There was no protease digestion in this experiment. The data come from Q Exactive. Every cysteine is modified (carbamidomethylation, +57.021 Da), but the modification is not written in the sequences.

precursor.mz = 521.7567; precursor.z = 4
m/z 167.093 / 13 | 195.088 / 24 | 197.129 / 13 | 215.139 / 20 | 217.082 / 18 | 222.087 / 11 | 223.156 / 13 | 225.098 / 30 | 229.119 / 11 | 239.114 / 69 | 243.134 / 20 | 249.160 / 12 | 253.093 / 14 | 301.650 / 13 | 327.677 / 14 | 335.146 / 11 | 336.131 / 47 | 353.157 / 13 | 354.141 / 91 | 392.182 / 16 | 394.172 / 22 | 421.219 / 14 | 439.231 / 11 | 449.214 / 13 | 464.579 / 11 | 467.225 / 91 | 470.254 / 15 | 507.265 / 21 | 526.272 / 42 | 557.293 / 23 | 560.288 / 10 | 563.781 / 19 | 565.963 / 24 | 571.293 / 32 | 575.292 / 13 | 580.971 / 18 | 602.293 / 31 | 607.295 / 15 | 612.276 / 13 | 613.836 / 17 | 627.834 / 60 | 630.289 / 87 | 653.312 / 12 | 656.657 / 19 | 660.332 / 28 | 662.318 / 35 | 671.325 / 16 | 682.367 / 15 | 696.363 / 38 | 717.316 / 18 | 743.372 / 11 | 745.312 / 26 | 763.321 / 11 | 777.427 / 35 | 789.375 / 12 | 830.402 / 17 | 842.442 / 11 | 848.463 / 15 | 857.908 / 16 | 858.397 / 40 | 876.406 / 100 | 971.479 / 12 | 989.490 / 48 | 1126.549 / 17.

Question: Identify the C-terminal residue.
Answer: Leucine or isoleucine, i.e. L/I.

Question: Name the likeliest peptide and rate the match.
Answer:
- THDLYIQSHISENREEI [99%]

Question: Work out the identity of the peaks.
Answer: 217.082 int(SE), 225.098 int(SH), 229.119 int(DL), 239.114 b2+, 243.134 y2-H2O+, 253.093 int(HD), 335.146 int(QSH-H2O), 336.131 b3-H2O+, 353.157 int(QSH), 354.141 b3+, 392.182 int(DLY), 439.231 a4+, 449.214 b4-H2O+, 467.225 b4+, 563.781 y9++, 602.293 a5+, 607.295 y10++, 612.276 b5-H2O+, 630.289 b5+, 660.332 y5+, 662.318 y11-H2O++, 671.325 y11++, 743.372 b6+, 789.375 y6+, 858.397 y7-H2O+, 876.406 y7+, 971.479 y8-H2O+, 989.490 y8+, 1126.549 y9+